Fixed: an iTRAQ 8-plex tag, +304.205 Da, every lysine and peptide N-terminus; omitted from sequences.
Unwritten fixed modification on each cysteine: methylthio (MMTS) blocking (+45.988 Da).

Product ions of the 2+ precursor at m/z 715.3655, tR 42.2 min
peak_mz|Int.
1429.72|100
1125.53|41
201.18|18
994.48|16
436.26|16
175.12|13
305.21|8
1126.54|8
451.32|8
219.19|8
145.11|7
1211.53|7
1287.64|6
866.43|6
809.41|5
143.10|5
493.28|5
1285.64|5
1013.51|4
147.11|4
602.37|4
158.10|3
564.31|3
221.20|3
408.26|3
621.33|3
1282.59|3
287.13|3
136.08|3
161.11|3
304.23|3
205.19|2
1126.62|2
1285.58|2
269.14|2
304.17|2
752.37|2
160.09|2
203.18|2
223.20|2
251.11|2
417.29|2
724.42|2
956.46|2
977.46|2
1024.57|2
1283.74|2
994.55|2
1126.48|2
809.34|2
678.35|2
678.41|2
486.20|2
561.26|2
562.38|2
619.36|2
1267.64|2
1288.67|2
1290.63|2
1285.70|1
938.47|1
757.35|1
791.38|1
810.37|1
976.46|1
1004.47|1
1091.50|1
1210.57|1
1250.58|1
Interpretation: MGAGMGFGLER (99%)
Modified residues: only the fixed ones; Formula: C54[13C]7H100N17[15N]O17S2; Monoisotopic mass: 1428.7160 Da; Share of listed intensity explained: 49%; Bonds covered: 8 of 10; Protein match: Heterogeneous nuclear ribonucleoprotein M (HNRNPM, P52272); Protein positions: 486-496; Organism: Homo sapiens; Measured neutral mass: 1428.716 Da
Fragment ions: 175.12 is y1 | 287.13 is y2-NH3 | 305.21 is cleaved tag | 408.26 is a1 | 436.26 is b1 | 493.28 is b2 | 564.31 is b3 | 621.33 is b4 | 678.35 is y6 | 752.37 is b5 | 791.38 is b6-H2O | 809.41 is b6 | 866.43 is y8 | 956.46 is b7 | 976.46 is y10-H2O | 977.46 is y10-NH3 | 994.48 is y10 | 1429.72 is precursor

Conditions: This one is from Homo sapiens. Experimental condition: strain: Calu-3; material: cells. The proteins underwent trypsin digestion. These spectra were measured on TripleTOF 5600.